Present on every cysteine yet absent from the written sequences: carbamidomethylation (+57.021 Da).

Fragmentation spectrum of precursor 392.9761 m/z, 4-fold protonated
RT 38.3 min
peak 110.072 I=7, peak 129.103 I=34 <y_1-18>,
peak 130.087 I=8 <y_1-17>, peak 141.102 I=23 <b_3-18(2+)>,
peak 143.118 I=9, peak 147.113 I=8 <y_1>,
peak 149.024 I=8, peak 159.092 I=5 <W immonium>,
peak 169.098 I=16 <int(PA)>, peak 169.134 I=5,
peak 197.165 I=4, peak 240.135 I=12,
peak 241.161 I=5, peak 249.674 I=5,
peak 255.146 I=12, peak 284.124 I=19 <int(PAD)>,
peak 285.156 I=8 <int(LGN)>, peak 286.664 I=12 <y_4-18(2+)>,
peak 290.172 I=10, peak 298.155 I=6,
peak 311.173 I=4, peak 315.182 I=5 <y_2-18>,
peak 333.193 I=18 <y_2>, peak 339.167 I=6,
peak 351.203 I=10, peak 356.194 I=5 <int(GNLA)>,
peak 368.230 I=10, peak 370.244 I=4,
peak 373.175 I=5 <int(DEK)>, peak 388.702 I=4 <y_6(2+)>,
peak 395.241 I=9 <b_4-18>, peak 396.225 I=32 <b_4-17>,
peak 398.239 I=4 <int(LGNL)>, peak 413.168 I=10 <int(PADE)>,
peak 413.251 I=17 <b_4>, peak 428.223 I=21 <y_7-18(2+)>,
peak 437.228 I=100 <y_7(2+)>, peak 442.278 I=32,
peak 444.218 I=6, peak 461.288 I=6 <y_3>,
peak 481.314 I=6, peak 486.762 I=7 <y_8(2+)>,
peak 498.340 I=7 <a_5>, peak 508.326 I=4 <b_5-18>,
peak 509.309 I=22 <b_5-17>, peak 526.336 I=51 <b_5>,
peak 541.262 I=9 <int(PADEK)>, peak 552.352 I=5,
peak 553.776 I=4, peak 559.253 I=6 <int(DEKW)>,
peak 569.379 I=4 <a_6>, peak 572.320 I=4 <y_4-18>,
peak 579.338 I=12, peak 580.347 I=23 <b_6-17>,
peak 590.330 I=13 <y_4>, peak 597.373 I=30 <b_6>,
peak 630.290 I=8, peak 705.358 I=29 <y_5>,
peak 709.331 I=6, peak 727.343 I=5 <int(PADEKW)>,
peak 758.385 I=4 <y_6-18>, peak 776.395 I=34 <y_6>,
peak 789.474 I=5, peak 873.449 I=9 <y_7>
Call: KLGNLAVPADEKWK
Reliability: 99%
Runners-up: none
Calculated mass: 1567.8722 Da
Precursor error: +2.0 ppm
Bond coverage: 10 of 13
Precursor neutral mass: 1567.875 Da

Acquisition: The sample material stems from Homo sapiens. Proteins were cut into peptides with trypsin. Fragmentation was carried out by HCD.